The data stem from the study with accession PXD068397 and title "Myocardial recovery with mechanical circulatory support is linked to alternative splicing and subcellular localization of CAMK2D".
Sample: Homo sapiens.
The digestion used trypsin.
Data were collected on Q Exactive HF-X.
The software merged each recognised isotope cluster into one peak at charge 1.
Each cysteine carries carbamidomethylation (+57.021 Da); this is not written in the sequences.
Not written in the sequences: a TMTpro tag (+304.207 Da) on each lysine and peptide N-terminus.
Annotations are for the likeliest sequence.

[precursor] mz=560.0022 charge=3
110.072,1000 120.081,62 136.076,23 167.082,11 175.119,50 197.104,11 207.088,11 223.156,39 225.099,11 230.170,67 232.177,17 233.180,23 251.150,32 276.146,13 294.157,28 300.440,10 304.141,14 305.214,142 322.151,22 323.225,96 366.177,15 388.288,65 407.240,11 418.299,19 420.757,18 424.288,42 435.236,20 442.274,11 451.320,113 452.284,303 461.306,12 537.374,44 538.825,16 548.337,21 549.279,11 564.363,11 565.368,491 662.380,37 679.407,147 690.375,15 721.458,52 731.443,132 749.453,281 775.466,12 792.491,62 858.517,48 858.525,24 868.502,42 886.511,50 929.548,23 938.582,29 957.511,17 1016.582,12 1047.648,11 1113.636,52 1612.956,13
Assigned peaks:
451.320 y1
679.407 y3
792.491 y4
929.548 y5
1016.582 y6
452.284 b1
565.368 b2
749.453 b4
886.511 b5
1113.636 b7
548.337 y2-NH3
662.380 y3-NH3
775.466 y4-NH3
731.443 b4-H2O
868.502 b5-H2O
424.288 a1
537.374 a2
721.458 a4
858.517 a5
197.104 int SH-CO
207.088 int SH-H2O
223.156 int HL-CO
225.099 int SH
251.150 int HL
304.141 int PSH-H2O
322.151 int PSH
435.236 int IPSH
549.279 int PSHLN
110.072 imm. H
120.081 imm. F
305.214 whole tag
Candidate: FIPSHLNNK (prob. 0.99)
PTMs: only the fixed ones | Calculated mass: 1676.9859 Da | Precursor error: -0.7 ppm | Bond coverage: 8 of 8 | Precursor neutral mass: 1676.985 Da | Order not fixed by the main ion series: none